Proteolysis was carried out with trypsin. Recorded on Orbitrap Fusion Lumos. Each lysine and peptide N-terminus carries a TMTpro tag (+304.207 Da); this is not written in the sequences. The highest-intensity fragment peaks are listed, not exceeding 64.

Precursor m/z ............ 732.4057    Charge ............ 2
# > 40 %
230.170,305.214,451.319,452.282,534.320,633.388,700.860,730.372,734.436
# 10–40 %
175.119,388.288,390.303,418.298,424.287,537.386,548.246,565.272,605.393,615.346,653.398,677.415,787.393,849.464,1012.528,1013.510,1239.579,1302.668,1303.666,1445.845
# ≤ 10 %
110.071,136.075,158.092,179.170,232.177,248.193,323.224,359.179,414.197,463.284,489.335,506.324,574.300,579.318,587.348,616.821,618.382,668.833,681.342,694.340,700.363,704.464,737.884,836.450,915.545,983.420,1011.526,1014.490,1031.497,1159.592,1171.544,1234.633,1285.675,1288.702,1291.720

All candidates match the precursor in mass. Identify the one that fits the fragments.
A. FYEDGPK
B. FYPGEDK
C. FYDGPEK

Answer: C
How many b and y ions does each candidate match? 7 for A, 6 for B and 9 for C.

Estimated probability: 95%
Matched peaks: 136.075 imm Y | 305.214 whole tag | 424.287 a1 | 451.319 y1 | 452.282 b1 | 587.348 a2 | 615.346 b2 | 677.415 y3 | 730.372 b3 | 734.436 y4 | 787.393 b4 | 849.464 y5 | 1012.528 y6